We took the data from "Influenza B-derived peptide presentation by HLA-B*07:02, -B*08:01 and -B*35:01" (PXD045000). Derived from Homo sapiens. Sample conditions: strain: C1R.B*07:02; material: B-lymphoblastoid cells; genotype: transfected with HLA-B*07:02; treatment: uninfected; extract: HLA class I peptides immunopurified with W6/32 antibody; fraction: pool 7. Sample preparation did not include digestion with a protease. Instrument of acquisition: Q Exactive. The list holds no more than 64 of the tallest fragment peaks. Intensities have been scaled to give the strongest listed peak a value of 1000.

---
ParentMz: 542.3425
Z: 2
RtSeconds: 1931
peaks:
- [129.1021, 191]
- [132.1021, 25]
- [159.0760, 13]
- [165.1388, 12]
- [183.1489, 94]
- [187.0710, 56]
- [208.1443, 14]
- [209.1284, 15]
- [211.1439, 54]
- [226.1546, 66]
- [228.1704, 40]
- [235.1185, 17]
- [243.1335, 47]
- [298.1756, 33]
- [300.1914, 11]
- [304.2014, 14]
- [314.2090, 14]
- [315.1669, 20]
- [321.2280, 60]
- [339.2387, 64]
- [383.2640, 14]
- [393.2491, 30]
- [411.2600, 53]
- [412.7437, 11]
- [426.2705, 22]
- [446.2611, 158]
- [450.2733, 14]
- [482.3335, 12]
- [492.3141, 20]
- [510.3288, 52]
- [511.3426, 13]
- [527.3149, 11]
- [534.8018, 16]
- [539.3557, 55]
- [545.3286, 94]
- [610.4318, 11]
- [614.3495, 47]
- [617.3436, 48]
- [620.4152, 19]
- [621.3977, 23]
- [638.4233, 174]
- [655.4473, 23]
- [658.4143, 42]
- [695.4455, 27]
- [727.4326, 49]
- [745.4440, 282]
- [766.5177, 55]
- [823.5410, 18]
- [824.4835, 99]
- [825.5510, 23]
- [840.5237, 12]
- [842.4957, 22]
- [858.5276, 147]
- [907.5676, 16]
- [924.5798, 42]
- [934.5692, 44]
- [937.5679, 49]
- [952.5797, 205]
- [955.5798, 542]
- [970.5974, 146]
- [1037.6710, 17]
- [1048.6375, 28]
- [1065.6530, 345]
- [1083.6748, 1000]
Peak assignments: 132.10: y1 | 159.08: int(GE-CO) | 183.15: int(PI-CO) | 187.07: int(GE) | 208.14: b2-H2O | 209.13: b2-NH3 | 211.14: int(PI) | 226.15: b2 | 228.17: int(VK) | 243.13: y2-H2O | 298.18: int(PIS) | 300.19: int(SIV) | 314.21: int(ISI) | 315.17: int(KGE) | 321.23: b3-H2O | 339.24: b3 | 411.26: int(PISI) | 426.27: b4 | 446.26: y4 | 510.33: int(PISIV) | 527.31: y5-H2O | 539.36: b5 | 545.33: y5 | 610.43: a6 | 620.42: b6-H2O | 621.40: b6-NH3 | 638.42: b6 | 658.41: y6 | 727.43: y7-H2O | 745.44: y7 | 766.52: b7 | 823.54: b8 | 840.52: y8-H2O | 858.53: y8 | 934.57: b9-H2O | 937.57: y9-H2O | 952.58: b9 | 955.58: y9 | 1083.67: precursor
Match: KPISIVKGEL (confidence 0.99)
Formula: C50H90N12O14; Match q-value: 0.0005; From protein: Glucose-6-phosphate exchanger SLC37A1 (SLC37A1, P57057); Taxon: Homo sapiens; Residues whose order the peaks leave open: none